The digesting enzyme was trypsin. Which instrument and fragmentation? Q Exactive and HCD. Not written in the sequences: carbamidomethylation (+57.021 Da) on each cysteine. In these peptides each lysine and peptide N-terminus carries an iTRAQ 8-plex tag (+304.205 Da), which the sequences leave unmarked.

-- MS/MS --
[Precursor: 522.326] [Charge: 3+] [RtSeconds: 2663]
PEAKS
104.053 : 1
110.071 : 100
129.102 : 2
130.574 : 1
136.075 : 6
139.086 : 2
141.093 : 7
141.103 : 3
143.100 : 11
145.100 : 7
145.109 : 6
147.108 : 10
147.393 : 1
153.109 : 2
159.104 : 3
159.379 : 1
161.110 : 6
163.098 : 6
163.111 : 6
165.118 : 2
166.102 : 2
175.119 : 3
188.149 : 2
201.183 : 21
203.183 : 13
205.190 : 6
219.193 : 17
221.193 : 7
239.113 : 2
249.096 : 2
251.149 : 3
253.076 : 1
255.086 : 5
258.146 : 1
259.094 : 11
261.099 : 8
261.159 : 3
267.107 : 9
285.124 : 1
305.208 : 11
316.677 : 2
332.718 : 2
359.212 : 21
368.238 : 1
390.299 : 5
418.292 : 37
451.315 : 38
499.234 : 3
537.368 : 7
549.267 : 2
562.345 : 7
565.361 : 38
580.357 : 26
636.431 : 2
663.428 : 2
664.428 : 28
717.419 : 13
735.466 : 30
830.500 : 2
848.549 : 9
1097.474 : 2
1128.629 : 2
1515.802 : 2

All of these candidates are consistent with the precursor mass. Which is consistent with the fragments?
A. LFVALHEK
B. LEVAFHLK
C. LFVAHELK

The answer is A, LFVALHEK.

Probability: 99%
Annotated peaks: {"y1 +K": 451.315, "y2 +E": 580.357, "y3 +H": 717.419, "y3^2+": 359.212, "y4 +L": 830.500, "b1 +L": 418.292, "b2 +F": 565.361, "b3 +V": 664.428, "b4 +A": 735.466, "b5 +L": 848.549, "y2-H2O": 562.345, "a1": 390.299, "a2": 537.368, "a3": 636.431, "int HE-CO": 239.113, "int HE-H2O": 249.096, "int LH": 251.149, "int HE": 267.107, "immonium H": 110.071, "whole tag": 305.208}